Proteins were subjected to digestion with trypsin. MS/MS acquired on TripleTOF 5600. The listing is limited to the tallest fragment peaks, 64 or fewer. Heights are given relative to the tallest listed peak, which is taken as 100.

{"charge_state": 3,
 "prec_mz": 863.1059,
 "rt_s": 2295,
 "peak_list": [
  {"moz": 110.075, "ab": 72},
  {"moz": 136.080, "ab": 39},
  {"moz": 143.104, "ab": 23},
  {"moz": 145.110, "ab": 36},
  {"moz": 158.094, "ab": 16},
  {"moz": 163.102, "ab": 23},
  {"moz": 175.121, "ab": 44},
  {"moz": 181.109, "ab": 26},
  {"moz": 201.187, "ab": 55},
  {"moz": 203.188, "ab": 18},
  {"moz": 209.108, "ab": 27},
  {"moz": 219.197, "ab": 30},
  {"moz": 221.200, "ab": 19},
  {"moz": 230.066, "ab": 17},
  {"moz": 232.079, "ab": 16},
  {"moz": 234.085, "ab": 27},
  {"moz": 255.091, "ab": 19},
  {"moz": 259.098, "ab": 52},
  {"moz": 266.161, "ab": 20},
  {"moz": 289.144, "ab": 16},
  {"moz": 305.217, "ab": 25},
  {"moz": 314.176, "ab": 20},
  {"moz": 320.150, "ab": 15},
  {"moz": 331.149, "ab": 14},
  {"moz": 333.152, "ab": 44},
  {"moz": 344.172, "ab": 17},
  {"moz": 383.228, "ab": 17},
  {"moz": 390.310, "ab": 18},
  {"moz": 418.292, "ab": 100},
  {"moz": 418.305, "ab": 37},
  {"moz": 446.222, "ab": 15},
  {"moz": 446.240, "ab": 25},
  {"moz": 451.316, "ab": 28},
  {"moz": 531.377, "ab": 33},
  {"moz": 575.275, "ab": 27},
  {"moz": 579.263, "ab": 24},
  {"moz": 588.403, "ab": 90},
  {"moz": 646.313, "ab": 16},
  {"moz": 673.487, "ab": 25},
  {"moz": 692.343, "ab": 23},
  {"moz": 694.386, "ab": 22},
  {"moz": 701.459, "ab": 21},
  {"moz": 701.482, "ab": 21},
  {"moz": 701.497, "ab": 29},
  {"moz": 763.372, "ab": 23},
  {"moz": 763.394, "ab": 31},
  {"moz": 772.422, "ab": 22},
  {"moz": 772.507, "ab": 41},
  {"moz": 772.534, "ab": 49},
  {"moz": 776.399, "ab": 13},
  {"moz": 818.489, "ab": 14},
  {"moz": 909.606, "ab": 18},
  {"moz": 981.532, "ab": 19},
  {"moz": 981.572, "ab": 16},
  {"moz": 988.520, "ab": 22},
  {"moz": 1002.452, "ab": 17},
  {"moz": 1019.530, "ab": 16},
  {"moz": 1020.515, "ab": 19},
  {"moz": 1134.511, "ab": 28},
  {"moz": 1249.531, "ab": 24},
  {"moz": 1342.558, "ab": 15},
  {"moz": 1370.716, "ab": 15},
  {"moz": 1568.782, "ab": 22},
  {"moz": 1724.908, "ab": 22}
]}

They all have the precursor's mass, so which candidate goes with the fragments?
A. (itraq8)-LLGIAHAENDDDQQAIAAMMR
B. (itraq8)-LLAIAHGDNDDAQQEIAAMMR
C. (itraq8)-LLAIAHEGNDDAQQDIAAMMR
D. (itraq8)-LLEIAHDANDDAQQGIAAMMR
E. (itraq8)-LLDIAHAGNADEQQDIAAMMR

A, peptide (itraq8)-LLGIAHAENDDDQQAIAAMMR. b and y ions matched: 11 for A, 4 for B, 4 for C, 4 for D and 4 for E.

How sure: secure
Marked peaks: 418.29 b1; 588.40 b3; 772.53 b5; 175.12 y1; 531.38 b2; 763.39 y7; 673.49 a4; 579.26 y5; 1568.78 b12; 701.48 b4; 158.09 y1-NH3; 1019.53 y9; 446.22 y8²⁺